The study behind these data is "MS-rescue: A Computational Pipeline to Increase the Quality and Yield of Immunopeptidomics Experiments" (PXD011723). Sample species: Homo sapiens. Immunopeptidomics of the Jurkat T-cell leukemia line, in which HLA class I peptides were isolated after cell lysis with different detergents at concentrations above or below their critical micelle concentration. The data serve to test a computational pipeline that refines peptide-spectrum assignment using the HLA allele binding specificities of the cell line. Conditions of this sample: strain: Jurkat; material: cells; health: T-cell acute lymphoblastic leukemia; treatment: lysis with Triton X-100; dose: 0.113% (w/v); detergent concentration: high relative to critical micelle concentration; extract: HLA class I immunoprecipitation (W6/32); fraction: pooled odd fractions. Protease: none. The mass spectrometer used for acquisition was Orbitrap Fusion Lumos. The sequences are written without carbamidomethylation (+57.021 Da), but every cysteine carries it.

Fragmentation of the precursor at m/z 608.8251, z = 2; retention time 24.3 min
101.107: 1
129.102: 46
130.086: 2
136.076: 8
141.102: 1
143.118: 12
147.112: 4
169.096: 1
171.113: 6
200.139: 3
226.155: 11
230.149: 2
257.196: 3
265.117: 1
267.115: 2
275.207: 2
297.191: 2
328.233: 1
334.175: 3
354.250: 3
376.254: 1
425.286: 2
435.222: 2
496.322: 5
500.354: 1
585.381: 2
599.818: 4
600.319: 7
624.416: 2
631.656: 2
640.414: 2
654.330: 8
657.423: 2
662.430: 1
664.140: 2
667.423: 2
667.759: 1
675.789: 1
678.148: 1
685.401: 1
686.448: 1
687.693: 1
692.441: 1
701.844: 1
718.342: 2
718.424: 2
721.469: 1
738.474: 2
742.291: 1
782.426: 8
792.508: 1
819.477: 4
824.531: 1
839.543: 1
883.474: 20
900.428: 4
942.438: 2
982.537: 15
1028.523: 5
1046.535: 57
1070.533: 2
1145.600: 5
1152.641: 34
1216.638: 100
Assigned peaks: y1+ +K at 147.112, y2+ +K at 275.207, y3+ +T at 376.254, y5+ +M[Oxidation]M at 654.330, y6+ +K at 782.426, y7+ +T at 883.474, y8+ +Y at 1046.535, y9+ +V at 1145.600, b2+ +AV at 171.113, b3+ +Y at 334.175, b4+ +T at 435.222, b8+ at 942.438, b9+ +K at 1070.533, y1-H2O+ at 129.102, y1-NH3+ at 130.086, y2-H2O+ at 257.196, y6-CH4SO+ at 718.424, y7-CH4SO+ at 819.477, y8-CH4SO+ at 982.537, y8-H2O+ at 1028.523, a2+ at 143.118, parent-H2O++ at 599.818, parent+ at 1216.638, Imm-K at 101.107, Imm-Y at 136.076
Matches:
1. AVYTKM[Oxidation]MTKK (confidence 55%)
2. AVYTKMM[Oxidation]TKK (confidence 45%)
Too few site-determining ions to place the modification firmly.
Protein match: Glucose-6-phosphate 1-dehydrogenase (G6PD, P11413); Location: 399-408; Organism: Homo sapiens